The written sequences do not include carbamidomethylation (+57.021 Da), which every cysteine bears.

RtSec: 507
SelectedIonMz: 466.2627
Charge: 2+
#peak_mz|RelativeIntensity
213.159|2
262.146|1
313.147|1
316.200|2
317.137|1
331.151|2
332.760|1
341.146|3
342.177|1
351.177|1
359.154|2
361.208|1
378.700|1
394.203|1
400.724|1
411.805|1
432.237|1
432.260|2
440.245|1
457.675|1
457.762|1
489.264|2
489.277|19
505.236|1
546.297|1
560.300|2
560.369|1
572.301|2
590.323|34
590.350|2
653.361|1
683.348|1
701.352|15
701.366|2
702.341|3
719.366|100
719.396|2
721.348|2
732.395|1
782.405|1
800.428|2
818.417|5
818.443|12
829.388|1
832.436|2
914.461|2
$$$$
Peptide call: LVETGAVSR
How sure: secure
Other possibilities: none found
Theoretical neutral mass: 930.5134 Da; Error: -2.8 ppm; Share of listed intensity explained: 78%; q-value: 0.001; Protein: HlyD family secretion protein (CC_0808, Q9AA03); Location: 134-142; Protein's organism: Caulobacter vibrioides; Observed mass: 930.511 Da
Fragment annotation: b2 at 213.16, y2 at 262.15, y7-H2O^2 at 351.18, internal-ETGA at 359.15, y4 at 432.26, y5 at 489.28, y6 at 590.32, y7-H2O at 701.35, y7-NH3 at 702.34, y7 at 719.37, y8-H2O at 800.43, y8 at 818.44

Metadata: The sample material stems from Caulobacter vibrioides. Sample conditions: material: whole cells (total protein fraction). The digestion used trypsin. Note that the instrument was timsTOF Pro.